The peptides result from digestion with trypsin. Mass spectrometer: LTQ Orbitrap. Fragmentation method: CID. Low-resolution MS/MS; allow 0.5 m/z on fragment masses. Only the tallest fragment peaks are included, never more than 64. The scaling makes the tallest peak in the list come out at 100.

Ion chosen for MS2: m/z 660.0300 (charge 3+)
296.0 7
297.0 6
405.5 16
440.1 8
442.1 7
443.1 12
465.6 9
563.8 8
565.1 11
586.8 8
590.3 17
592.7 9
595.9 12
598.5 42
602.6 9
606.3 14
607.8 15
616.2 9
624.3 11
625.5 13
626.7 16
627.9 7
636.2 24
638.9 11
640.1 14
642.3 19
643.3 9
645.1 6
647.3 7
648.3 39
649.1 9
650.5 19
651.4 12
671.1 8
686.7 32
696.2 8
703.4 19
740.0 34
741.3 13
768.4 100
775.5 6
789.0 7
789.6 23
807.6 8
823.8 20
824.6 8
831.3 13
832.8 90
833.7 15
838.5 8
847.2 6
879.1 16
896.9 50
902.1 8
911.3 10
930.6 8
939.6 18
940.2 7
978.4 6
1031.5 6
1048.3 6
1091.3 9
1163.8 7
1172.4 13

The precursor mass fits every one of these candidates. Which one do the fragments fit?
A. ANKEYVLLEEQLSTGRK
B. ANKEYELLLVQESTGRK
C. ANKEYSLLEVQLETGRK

Answer: C
Match counts for b and y ions: 8 for A, 9 for B and 17 for C.

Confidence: 99%
Annotation: y5 at 590.3, y6 +L at 703.4, y7 +Q at 831.3, y8 +V at 930.6, y8++ at 465.6, y10 +LE at 1172.4, y10++ at 586.8, y12++ +SL at 686.7, y13++ +Y at 768.4, y14++ +E at 832.8, y15++ +K at 896.9, y15+++ at 598.5, b4 at 443.1, b5 +Y at 606.3, b9 at 1048.3, b15++ at 838.5, b9-NH3 at 1031.5